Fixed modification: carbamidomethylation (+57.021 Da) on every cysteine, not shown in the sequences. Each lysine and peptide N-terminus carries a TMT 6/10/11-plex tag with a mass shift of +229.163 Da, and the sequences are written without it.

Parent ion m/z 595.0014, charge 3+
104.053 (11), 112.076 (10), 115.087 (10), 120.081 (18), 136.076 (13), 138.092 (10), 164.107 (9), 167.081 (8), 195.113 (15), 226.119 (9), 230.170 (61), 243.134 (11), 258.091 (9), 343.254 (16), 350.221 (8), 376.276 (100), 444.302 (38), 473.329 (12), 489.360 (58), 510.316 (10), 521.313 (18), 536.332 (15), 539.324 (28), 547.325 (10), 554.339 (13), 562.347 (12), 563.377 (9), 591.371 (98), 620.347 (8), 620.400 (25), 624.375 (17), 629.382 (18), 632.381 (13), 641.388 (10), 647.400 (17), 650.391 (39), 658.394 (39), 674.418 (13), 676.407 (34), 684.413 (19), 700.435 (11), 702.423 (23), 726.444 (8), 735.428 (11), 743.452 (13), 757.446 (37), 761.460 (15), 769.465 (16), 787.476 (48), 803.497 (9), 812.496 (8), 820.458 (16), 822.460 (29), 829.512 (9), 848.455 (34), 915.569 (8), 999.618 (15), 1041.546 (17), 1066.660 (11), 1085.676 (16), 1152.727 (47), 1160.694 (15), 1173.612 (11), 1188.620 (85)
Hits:
1) ITFPCISDMIK	99%
Modified residues: only the fixed ones; Chemical formula: C75[13C]8H137N15[15N]2O21S2; Mass error: -0.1 ppm; Explained intensity: 37%; Protein match: Tyrosine-protein kinase Lyn (LYN, P07948); Organism: Homo sapiens; Observed mass: 1781.982 Da; Order not fixed by the main ion series: P4-C5
Annotated peaks: 376.276 = y1, 489.360 = y2, 620.400 = y3, 735.428 = y4, 822.460 = y5, 343.254 = b1, 444.302 = b2, 591.371 = b3, 848.455 = b5, 563.377 = a3, 820.458 = a5, 104.053 = M immonium, 120.081 = F immonium, 230.170 = cleaved tag

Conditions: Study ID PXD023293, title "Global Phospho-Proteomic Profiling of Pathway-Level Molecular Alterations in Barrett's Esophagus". Source organism: Homo sapiens. Protein digestion was performed with trypsin. The spectra were recorded on Q Exactive HF-X. Fragment m/z values are singly charged equivalents where a charge could be assigned, and as recorded otherwise.